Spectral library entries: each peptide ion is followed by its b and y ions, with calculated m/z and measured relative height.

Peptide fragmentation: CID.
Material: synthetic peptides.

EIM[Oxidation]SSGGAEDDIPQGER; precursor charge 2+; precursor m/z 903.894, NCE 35
304.1616 1 y(2)
361.1830 2 y(3)
390.1693 1 b(3)
477.2014 1 b(4)
489.2416 1 y(4)
564.2334 1 b(5)
565.2596 1 y(10) 2+
586.2944 100 y(5)
621.2549 1 b(6)
622.2811 1 y(12) 2+
665.7971 1 y(13) 2+
678.2763 1 b(7)
699.3784 7 y(6)
709.3131 1 y(14) 2+
749.3134 2 b(8)
782.8308 6 y(15) 2+
814.4053 4 y(7)
839.3729 1 y(16) 2+
878.3560 3 b(9)
929.4323 8 y(8)
993.3830 2 b(10)
1058.4749 8 y(9)
1108.4099 4 b(11)
1129.5120 3 y(10)
1186.5334 4 y(11)
1221.4940 47 b(12)
1243.5549 9 y(12)
1318.5468 1 b(13)
1330.5869 3 y(13)
1417.6190 4 y(14)
1446.6053 2 b(14)
1503.6268 1 b(15)
1564.6544 1 y(15)
1632.6694 2 b(16)

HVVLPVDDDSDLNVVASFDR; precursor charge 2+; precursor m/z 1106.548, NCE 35
336.2030 6 b(3)
437.2143 1 y(3)
449.2871 18 b(4)
524.2463 4 y(4)
539.2642 1 b(10) 2+
546.3398 1 b(5)
568.2908 1 y(10) 2+
595.2834 8 y(5)
611.8068 1 y(11) 2+
645.4083 3 b(6)
653.3197 1 b(12) 2+
669.3203 1 y(12) 2+
694.3519 10 y(6)
710.3412 1 b(13) 2+
726.8337 1 y(13) 2+
759.8754 1 b(14) 2+
760.4352 10 b(7)
784.3472 1 y(14) 2+
793.4203 4 y(7)
809.4096 1 b(15) 2+
875.4622 7 b(8)
882.4078 13 y(16) 2+
888.4442 1 b(17) 2+
907.4632 5 y(8)
938.9498 6 y(17) 2+
961.9783 1 b(18) 2+
988.4840 2 y(18) 2+
990.4891 11 b(9)
1019.4918 3 b(19) 2+
1020.5472 19 y(9)
1038.0182 3 y(19) 2+
1077.5211 4 b(10)
1135.5742 3 y(10)
1192.5481 13 b(11)
1222.6062 17 y(11)
1305.6321 4 b(12)
1337.6332 16 y(12)
1419.6750 2 b(13)
1452.6602 21 y(13)
1518.7434 9 b(14)
1567.6870 12 y(14)
1617.8119 8 b(15)
1666.7555 4 y(15)
1688.8490 5 b(16)
1763.8082 100 y(16)
1775.8810 2 b(17)
1876.8923 24 y(17)
1922.9495 1 b(18)
1975.9607 26 y(18)

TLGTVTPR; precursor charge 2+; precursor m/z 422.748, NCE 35
175.1190 1 y(1)
215.1390 33 b(2)
236.6475 1 y(4) 2+
272.1605 6 b(3)
272.1717 6 y(2)
287.1714 1 y(5) 2+
315.6821 1 y(6) 2+
372.2242 2 y(7) 2+
373.2082 21 b(4)
373.2194 21 y(3)
472.2766 21 b(5)
472.2878 21 y(4)
573.3243 6 b(6)
573.3355 6 y(5)
630.3569 100 y(6)
670.3770 1 b(7)
743.4410 1 y(7)

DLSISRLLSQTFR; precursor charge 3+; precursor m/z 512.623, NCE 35
175.1190 1 y(1)
212.1212 1 y(3) 2+
229.1183 12 b(2)
276.1505 1 y(4) 2+
316.1503 4 b(3)
319.6665 3 y(5) 2+
322.1874 2 y(2)
336.6874 1 b(6) 2+
376.2085 1 y(6) 2+
393.2294 3 b(7) 2+
423.2350 3 y(3)
429.2344 1 b(4)
432.7505 1 y(7) 2+
449.7715 15 b(8) 2+
493.2875 5 b(9) 2+
516.2664 1 b(5)
551.2936 4 y(4)
554.3171 14 y(9) 2+
557.3168 1 b(10) 2+
607.8406 2 b(11) 2+
610.8591 11 y(10) 2+
638.3256 17 y(5)
654.3751 100 y(11) 2+
672.3675 1 b(6)
681.3748 1 b(12) 2+
751.4097 2 y(6)
785.4516 4 b(7)
864.4938 1 y(7)
898.5356 2 b(8)
985.5677 1 b(9)
1113.6262 1 b(10)

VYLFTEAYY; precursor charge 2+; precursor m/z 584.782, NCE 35
182.0812 61 y(1)
263.1390 13 b(2)
345.1445 20 y(2)
376.2231 14 b(3)
416.1816 22 y(3)
523.2915 31 b(4)
545.2242 35 y(4)
624.3392 18 b(5)
646.2719 28 y(5)
753.3818 34 b(6)
793.3403 11 y(6)
824.4189 26 b(7)
906.4244 2 y(7)
987.4822 100 b(8)
1069.4877 1 y(8)

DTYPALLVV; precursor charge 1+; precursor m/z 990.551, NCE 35
330.2387 1 y(3)
380.1452 1 b(3)
443.3228 1 y(4)
477.1980 1 b(4)
514.3599 1 y(5)
548.2351 1 b(5)
611.4127 14 y(6)
661.3192 9 b(6)
774.4033 37 b(7)
774.4760 37 y(7)
873.4716 100 b(8)
875.5237 1 y(8)

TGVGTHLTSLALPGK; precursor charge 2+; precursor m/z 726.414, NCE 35
204.1343 1 y(2)
258.1448 1 b(3)
301.1870 53 y(3)
315.1663 1 b(4)
343.2158 1 y(7) 2+
384.2060 1 b(8) 2+
393.7396 1 y(8) 2+
414.2711 8 y(4)
416.2140 1 b(5)
450.2816 1 y(9) 2+
484.2640 1 b(10) 2+
485.3082 5 y(5)
518.8111 3 y(10) 2+
519.7825 2 b(11) 2+
553.2729 5 b(6)
569.3350 2 y(11) 2+
576.3246 1 b(12) 2+
597.8457 15 y(12) 2+
598.3923 15 y(6)
624.8510 1 b(13) 2+
647.3799 10 y(13) 2+
653.3617 1 b(14) 2+
666.3569 12 b(7)
675.8906 4 y(14) 2+
685.4243 6 y(7)
767.4046 5 b(8)
786.4720 20 y(8)
854.4366 2 b(9)
899.5560 15 y(9)
967.5208 6 b(10)
1036.6150 15 y(10)
1038.5579 28 b(11)
1137.6626 2 y(11)
1151.6418 100 b(12)
1194.6841 4 y(12)
1248.6947 1 b(13)
1293.7526 1 y(13)
1305.7162 2 b(14)

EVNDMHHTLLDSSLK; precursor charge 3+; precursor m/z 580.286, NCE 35
229.1183 5 b(2)
260.1969 2 y(2)
275.1476 2 y(5) 2+
331.6896 1 y(6) 2+
343.1612 2 b(3)
347.2289 2 y(3)
388.2316 2 y(7) 2+
432.1769 4 b(7) 2+
434.2609 47 y(4)
438.7555 9 y(8) 2+
482.7007 7 b(8) 2+
507.2849 19 y(9) 2+
539.2427 15 b(9) 2+
549.2878 27 y(5)
575.8144 4 y(10) 2+
589.2286 2 b(5)
641.3347 49 y(11) 2+
653.2982 23 b(11) 2+
662.3719 48 y(6)
696.8143 3 b(12) 2+
698.8481 19 y(12) 2+
726.2875 8 b(6)
740.3303 3 b(13) 2+
755.8696 100 y(13) 2+
775.4560 22 y(7)
796.8723 5 b(14) 2+
805.4037 5 y(14) 2+
863.3464 3 b(7)
876.5037 10 y(8)
964.3942 1 b(8)
1013.5626 5 y(9)
1077.4781 1 b(9)
1150.6215 1 y(10)
1190.5623 1 b(10)